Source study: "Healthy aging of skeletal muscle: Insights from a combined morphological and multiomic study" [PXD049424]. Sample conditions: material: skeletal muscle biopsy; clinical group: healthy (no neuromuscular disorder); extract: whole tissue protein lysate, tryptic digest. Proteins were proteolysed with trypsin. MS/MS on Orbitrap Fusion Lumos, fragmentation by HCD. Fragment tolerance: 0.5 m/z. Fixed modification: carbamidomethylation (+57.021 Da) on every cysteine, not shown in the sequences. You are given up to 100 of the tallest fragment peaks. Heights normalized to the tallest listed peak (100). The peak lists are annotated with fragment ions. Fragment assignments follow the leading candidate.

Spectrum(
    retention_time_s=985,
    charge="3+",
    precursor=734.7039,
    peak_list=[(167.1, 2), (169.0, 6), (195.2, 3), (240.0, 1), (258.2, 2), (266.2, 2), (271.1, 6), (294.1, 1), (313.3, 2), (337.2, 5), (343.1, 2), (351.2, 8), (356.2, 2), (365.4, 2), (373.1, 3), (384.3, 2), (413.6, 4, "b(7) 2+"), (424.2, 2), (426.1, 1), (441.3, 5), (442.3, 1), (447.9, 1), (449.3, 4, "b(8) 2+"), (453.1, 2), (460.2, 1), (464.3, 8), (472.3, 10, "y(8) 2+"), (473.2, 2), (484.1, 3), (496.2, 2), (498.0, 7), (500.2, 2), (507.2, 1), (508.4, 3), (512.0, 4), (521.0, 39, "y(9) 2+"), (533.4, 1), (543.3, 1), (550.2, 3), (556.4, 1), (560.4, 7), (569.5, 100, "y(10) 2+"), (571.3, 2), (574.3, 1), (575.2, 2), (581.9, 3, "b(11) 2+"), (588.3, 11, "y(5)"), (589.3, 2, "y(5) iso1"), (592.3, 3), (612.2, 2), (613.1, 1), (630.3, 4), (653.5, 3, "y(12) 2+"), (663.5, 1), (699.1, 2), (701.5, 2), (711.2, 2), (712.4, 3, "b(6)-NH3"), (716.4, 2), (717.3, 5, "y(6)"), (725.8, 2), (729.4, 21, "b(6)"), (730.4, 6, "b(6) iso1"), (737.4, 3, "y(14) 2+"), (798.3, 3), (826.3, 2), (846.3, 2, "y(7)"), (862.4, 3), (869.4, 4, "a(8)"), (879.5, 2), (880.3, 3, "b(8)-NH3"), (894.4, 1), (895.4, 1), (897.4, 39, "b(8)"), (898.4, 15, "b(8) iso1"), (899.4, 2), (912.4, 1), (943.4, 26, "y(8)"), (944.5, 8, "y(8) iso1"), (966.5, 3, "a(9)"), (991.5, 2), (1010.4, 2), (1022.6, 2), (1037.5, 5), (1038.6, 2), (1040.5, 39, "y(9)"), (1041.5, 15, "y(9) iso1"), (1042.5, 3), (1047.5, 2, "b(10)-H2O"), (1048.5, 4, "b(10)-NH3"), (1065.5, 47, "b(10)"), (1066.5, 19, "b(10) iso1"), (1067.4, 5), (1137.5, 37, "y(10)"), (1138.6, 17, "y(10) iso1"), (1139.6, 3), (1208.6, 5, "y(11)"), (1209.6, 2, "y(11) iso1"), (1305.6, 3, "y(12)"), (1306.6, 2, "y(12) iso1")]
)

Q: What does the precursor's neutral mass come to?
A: The calculation (m/z − 1.00728) × 3 returns 2201.090 Da.

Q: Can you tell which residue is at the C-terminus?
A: K = lysine.

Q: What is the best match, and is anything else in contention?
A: KEENEVPAPAPPPEEPSKEK
How sure: secure, 99%
Close rivals: none found

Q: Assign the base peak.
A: m/z 569.5, ion y(10) 2+, the last 10 residues (PPPEEPSKEK), charge 2+.

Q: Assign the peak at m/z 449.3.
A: Ion: b(8) 2+. m/z: 449.3. Corresponds to the first 8 residues (KEENEVPA), charge 2+.